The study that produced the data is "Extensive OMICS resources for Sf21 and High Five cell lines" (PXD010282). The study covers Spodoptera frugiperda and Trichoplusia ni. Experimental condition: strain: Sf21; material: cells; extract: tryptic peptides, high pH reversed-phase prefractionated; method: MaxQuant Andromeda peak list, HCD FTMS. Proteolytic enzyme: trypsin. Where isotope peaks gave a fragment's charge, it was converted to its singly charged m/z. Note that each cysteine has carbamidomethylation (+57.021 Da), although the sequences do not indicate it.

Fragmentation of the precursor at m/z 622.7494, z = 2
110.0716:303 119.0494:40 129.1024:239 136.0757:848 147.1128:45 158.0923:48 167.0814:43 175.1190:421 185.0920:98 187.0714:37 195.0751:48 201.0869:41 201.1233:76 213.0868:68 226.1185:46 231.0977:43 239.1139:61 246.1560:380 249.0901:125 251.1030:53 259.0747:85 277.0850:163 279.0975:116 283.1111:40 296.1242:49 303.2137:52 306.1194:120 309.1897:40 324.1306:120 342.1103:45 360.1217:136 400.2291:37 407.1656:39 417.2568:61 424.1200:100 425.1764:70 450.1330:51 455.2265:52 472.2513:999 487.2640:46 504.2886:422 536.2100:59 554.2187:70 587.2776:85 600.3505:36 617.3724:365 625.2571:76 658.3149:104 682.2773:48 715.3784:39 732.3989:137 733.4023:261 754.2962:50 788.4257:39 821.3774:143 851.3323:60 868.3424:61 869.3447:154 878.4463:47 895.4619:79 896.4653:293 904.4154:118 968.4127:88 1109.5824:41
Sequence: M(+15.99)EM(+15.99)YADPEAR, 99%
Formula: C50H77N13O20S2; Mass error: -0.5 ppm; Matched intensity: 48%; Bond coverage: 7 of 9; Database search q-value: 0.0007; Neutral mass: 1243.484 Da; Order taken from the database: M1-E2, P7-E8
Marked peaks:
imm. Y	136.0757
y1-NH3+	158.0923
y1+	175.1190
internal-AD	187.0714
internal-EA	201.0869
b2-CH4SO+	213.0868
y2+	246.1560
a2+	249.0901
b2-H2O+	259.0747
b2+	277.0850
b3-CH4SO+	360.1217
b3+	424.1200
y4-NH3+	455.2265
y4+	472.2513
y5+	587.2776
y6+	658.3149
y7+	821.3774
y8-CH4SO+	904.4154
y8+	968.4127